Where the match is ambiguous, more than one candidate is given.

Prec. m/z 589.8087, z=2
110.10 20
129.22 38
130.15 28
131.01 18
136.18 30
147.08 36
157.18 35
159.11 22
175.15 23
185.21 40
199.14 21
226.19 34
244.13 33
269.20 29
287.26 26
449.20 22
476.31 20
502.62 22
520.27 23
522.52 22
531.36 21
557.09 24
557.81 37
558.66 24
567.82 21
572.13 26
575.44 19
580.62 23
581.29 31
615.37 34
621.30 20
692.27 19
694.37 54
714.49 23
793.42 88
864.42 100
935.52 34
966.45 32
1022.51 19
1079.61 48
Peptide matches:
- VGSAAVM(+31.99)DAVVK, probability 0.90
Theoretical neutral mass: 1177.6013 Da
Matched intensity: 48%
Bond coverage: 8 of 11
Order not fixed by the main ion series: D8-V11
Labelled peaks:
129.22 → a2 or y1-H2O
147.08 → y1
157.18 → b2
226.19 → b3-H2O
244.13 → b3
287.26 → a4
531.36 → y5
581.29 → p-H2O^2
694.37 → y6
793.42 → y7
864.42 → y8
935.52 → y9
1022.51 → y10
1079.61 → y11

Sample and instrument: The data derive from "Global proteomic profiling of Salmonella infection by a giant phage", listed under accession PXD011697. Taxon: Salmonella phage SPN3US. Experimental condition: material: cells; medium: M9CA medium with glucose. Protein digestion was performed with trypsin. Mass spectrometer used: Orbitrap Fusion Lumos. Fragment masses are of low resolution, good to about 0.5 m/z.